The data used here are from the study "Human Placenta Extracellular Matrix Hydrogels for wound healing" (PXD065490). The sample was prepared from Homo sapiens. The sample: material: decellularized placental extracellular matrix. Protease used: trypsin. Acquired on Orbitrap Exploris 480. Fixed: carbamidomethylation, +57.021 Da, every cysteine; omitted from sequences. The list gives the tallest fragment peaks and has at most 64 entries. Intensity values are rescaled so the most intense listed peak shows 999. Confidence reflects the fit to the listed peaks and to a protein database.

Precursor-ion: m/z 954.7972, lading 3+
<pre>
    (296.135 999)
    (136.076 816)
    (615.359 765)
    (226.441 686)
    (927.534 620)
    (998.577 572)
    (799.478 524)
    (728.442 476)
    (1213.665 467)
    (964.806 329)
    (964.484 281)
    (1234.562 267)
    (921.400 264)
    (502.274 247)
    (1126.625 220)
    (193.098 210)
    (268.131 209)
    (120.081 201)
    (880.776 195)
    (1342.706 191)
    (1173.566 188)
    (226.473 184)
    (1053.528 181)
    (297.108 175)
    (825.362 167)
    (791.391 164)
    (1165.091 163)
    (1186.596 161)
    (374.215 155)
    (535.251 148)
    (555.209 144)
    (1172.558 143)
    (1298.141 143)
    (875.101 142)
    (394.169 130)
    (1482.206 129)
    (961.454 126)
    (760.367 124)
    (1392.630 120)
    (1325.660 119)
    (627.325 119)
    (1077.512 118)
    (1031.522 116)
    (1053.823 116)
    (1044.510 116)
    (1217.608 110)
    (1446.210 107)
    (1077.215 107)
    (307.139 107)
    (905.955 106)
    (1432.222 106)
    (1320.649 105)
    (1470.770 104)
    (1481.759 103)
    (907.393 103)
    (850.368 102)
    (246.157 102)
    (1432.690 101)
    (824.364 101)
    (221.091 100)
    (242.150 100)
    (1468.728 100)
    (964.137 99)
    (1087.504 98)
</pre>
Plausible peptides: {"FGGGGDAGSKGPM[+15.9949]VSAQESQAQAILQQAR": "99%"}
Elemental formula: C118H192N38O43S; Theoretical neutral mass: 2861.3726 Da; Precursor error: -1.0 ppm; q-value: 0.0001
Fragment assignments: y5 (615.359), y8 (927.534), y9 (998.577), y7 (799.478), y6 (728.442), y11 (1213.665), b14 (1234.562), y4 (502.274), y10 (1126.625), F immonium (120.081), y12 (1342.706), b18++ (825.362), y23++ (1186.596), y3 (374.215), b25-NH3++ (1172.558), b16 (1392.630), y27-H2O++ (1320.649), y13 (1470.770), y2 (246.157), internal LQ (242.150)